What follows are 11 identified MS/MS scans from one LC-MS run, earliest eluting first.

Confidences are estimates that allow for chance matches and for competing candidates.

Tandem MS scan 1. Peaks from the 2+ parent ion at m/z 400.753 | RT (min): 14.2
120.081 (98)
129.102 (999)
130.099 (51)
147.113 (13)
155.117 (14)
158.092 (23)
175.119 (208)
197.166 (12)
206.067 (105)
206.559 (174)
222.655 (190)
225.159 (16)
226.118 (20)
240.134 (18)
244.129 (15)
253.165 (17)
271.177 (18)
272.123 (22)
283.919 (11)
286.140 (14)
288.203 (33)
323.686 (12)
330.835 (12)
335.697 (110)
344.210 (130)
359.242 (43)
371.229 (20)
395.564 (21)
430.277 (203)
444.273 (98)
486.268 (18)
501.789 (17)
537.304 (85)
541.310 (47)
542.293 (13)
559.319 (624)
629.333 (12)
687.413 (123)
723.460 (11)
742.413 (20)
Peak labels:
175.12: y1
288.20: y2
359.24: y3
430.28: y4
559.32: y5
687.41: y6
344.21: y6++
371.23: b3
158.09: y1-NH3
271.18: y2-NH3
541.31: y5-H2O
542.29: y5-NH3
335.70: y6-NH3++
225.16: b2-NH3
272.12: EAA internal
Leading candidate: IKEAAIR (0.99)
Elemental formula: C35H65N11O10
Monoisotopic mass: 799.4916 Da
Protein match: 8-amino-7-ketopelargonate synthase (PFDSM3638_01260, A0A5C0XNH4)

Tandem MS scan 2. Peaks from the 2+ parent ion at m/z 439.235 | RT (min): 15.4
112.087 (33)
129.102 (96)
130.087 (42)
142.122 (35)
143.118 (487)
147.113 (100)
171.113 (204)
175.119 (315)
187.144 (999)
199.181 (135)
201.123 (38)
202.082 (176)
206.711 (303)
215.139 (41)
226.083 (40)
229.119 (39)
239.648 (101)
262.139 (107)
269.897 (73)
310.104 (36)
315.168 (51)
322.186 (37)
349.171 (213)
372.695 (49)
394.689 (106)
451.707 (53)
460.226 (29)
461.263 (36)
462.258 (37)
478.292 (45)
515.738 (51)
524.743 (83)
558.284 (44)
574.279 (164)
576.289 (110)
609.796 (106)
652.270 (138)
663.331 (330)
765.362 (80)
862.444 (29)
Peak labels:
147.11: y1
262.14: y2
349.17: y3
462.26: y4
663.33: y6
215.14: b2
129.10: y1-H2O
130.09: y1-NH3
558.28: y5-H2O
187.14: a2
315.17: ISN internal
Leading candidate: TISNISDK (0.99)
Elemental formula: C36H64N10O15
Monoisotopic mass: 876.4553 Da
Protein match: TIGR00153 family protein (PFDSM3638_05130, A0A5C0XS67)

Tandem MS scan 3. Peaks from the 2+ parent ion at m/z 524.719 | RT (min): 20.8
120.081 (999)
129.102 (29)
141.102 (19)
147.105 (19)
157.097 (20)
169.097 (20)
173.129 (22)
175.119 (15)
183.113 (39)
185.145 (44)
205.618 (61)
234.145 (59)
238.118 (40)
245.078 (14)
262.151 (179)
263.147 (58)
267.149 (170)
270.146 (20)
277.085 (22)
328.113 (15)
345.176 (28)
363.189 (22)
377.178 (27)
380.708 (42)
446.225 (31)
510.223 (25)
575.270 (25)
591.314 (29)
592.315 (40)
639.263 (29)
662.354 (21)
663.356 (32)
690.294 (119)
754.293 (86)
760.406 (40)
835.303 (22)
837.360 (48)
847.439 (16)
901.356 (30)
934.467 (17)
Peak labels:
234.15: y2
363.19: y3
510.22: y4
639.26: y5
754.29: y6
901.36: y7
129.10: y1-H2O
345.18: y3-H2O
446.23: y4-CH4SO
575.27: y5-CH4SO
690.29: y6-CH4SO
837.36: y7-CH4SO
267.15: a2
245.08: DE internal
277.09: EM[Oxidation] internal
120.08: Imm-F
Leading candidate: FFDEM[Oxidation]ESK (0.99)
Elemental formula: C46H65N9O17S
Monoisotopic mass: 1047.4219 Da
Protein match: Uncharacterized protein (PFDSM3638_04585, A0A5C0XNS3)

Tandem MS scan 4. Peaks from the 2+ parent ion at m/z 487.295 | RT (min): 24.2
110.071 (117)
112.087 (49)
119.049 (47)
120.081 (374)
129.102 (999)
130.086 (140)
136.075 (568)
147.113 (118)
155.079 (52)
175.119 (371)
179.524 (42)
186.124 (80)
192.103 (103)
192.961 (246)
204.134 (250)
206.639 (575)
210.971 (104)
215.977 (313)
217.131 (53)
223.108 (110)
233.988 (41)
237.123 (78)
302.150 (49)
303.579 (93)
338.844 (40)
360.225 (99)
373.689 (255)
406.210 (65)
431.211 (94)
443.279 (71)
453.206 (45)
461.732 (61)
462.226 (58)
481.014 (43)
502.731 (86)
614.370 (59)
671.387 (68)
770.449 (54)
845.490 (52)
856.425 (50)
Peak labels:
147.11: y1
204.13: y2
360.23: y4
845.49: y9
186.12: b2
614.37: b6
671.39: b7
770.45: b8
129.10: y1-H2O
130.09: y1-NH3
302.15: GPF internal
120.08: Imm-F
Leading candidate: KGPFLAGVGK (0.99)
Elemental formula: C46H76N12O11
Monoisotopic mass: 972.5757 Da

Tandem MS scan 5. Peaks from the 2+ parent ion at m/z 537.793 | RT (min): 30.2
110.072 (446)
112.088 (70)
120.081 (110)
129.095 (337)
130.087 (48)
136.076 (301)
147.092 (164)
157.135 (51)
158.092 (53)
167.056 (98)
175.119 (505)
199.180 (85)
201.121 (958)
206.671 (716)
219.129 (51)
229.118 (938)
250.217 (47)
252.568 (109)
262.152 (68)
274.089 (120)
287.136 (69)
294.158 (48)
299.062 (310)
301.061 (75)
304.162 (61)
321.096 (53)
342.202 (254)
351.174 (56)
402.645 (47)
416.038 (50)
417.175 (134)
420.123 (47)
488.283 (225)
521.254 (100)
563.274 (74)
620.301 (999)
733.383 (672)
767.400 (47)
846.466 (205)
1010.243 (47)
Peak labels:
175.12: y1
304.16: y2
563.27: y5
620.30: y6
733.38: y7
846.47: y8
229.12: b2
342.20: b3
158.09: y1-NH3
287.14: y2-NH3
201.12: a2
112.09: Imm-R-NH3
Leading candidate: DLLLGSTAER (0.99)
Elemental formula: C45H79N13O17
Monoisotopic mass: 1073.5717 Da
Protein match: Universal stress protein (PFDSM3638_07845, A0A5C0XWK4)

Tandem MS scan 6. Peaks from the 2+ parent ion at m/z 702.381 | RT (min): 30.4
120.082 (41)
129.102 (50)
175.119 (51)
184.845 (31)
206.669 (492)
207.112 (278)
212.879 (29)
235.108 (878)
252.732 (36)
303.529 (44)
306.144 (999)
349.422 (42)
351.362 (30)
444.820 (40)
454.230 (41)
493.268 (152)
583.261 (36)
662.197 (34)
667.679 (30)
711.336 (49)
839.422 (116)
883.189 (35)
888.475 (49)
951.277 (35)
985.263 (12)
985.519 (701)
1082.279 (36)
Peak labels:
888.48: y8
493.27: y9++
235.11: b2
306.14: b3
129.10: y1-H2O
207.11: a2
454.23: PGGLE internal
120.08: Imm-F
Leading candidate: SFAIPGGLEEQKK (0.90)
Elemental formula: C63H102N16O20
Monoisotopic mass: 1402.7456 Da
Protein match: Chromosome partitioning protein ParB (PFDSM3638_01755, A0A5C0XQG6)

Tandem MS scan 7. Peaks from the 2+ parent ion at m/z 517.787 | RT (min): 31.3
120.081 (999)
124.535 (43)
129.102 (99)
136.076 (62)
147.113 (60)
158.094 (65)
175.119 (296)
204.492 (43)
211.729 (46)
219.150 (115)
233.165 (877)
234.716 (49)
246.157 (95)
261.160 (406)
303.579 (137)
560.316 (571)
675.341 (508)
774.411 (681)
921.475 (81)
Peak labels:
175.12: y1
246.16: y2
560.32: y6
675.34: y7
774.41: y8
921.48: y9
261.16: b2
158.09: y1-NH3
233.17: a2
120.08: Imm-F
Leading candidate: LFVDGSLGAR (0.99)
Elemental formula: C46H75N13O14
Monoisotopic mass: 1033.5556 Da
Protein match: Amidohydrolase (PFDSM3638_04215, A0A5C0XQI6)

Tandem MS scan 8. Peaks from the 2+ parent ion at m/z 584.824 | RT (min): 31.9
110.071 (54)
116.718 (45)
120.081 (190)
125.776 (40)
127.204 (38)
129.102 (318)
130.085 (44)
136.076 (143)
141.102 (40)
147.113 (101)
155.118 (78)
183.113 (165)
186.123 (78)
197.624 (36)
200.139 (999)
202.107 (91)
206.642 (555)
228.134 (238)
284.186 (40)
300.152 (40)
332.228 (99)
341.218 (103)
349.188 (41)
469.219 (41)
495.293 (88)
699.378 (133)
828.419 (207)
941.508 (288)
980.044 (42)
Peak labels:
147.11: y1
332.23: y3
495.29: y4
699.38: y6
828.42: y7
941.51: y8
228.13: b2
341.22: b3
129.10: y1-H2O
130.09: y1-NH3
200.14: a2
186.12: GK internal
349.19: YGK internal
120.08: Imm-F
136.08: Imm-Y
Leading candidate: NLLEGFYGKK (0.99)
Elemental formula: C55H85N13O15
Monoisotopic mass: 1167.6288 Da
Protein match: Flavoprotein (PF0751, Q8U2S9)

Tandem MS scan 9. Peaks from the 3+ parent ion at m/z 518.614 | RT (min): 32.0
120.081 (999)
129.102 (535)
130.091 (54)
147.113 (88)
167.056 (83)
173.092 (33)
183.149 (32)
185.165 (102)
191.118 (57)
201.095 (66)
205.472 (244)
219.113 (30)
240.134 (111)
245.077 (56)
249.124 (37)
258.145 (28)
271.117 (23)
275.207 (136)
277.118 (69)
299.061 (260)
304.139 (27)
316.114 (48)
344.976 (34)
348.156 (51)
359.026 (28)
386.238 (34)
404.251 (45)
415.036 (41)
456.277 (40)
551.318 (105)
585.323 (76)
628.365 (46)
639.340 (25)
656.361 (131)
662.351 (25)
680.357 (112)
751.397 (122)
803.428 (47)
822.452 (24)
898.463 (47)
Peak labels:
147.11: y1
275.21: y2
404.25: y3
551.32: y4
680.36: y5
751.40: y6
898.46: y7
456.28: b4
585.32: b5
656.36: b6
803.43: b7
129.10: y1-H2O
386.24: y3-H2O
662.35: y5-H2O
639.34: b6-NH3
628.37: a6
191.12: AF-CO internal
219.11: AF internal
240.13: EK-H2O internal
245.08: DE internal
249.12: EF-CO internal
258.15: EK internal
277.12: EF internal
316.11: DEA internal
348.16: EAF internal
120.08: Imm-F
Leading candidate: KVIDEAFAEFEKK (0.99)
Elemental formula: C72H112N16O22
Monoisotopic mass: 1552.8137 Da
Protein match: Pyruvate synthase subunit PorA (porA, Q51804)

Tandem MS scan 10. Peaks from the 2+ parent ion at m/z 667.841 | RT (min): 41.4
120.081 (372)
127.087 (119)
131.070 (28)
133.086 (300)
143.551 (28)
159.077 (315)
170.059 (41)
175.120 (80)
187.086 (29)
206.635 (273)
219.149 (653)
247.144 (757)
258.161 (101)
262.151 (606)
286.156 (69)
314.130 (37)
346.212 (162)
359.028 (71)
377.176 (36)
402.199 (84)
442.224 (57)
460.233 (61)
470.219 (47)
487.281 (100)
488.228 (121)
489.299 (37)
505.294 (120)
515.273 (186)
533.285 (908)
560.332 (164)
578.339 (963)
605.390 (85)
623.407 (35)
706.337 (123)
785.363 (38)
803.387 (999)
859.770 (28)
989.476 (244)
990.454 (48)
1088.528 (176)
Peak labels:
175.12: y1
262.15: y2
377.18: y3
706.34: y6
803.39: y7
402.20: y7++
989.48: y8
1088.53: y9
247.14: b2
346.21: b3
219.15: a2
258.16: VW-CO internal
286.16: VW internal
120.08: Imm-F
Leading candidate: FVVWPSELDSR (0.99)
Elemental formula: C62H91N15O18
Monoisotopic mass: 1333.6667 Da
Protein match: Signal recognition particle 19 kDa protein (srp19, Q8TZT9)

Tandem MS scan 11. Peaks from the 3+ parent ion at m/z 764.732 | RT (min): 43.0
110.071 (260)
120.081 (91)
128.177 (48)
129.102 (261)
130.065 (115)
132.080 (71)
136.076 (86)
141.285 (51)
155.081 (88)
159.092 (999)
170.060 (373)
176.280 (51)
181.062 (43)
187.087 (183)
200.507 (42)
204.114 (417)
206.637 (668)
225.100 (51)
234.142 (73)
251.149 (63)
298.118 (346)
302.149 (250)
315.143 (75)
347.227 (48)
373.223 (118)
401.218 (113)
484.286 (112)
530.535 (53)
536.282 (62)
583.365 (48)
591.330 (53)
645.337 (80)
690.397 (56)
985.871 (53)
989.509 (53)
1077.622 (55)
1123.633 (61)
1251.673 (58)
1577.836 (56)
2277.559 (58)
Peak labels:
234.14: y2
347.23: y3
484.29: y4
583.37: y5
1123.63: y9
1577.84: y12
989.51: y16++
315.14: b2
129.10: y1-H2O
298.12: b2-NH3
302.15: PGF internal
401.22: PGFV internal
110.07: Imm-H
120.08: Imm-F
136.08: Imm-Y
159.09: Imm-W
Leading candidate: WQPGFVYYKYYTIVHISK (0.90)
Elemental formula: C115H158N24O26
Monoisotopic mass: 2291.1779 Da
Protein match: DNA-directed RNA polymerase subunit Rpo3 (rpo3, Q8U0E4)

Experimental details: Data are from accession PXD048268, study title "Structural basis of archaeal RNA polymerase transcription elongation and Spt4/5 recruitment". Biological source: Pyrococcus furiosus. Structure-function study of archaeal RNA polymerase and Spt4/5 in Pyrococcus furiosus. Affinity purification-mass spectrometry compared His-tagged RNA polymerase (rpoD-tagged strain) pulldowns with a His-tag-only control strain to identify interacting proteins, four replicates each. Digestion protease: trypsin. MS/MS acquired on Q Exactive HF.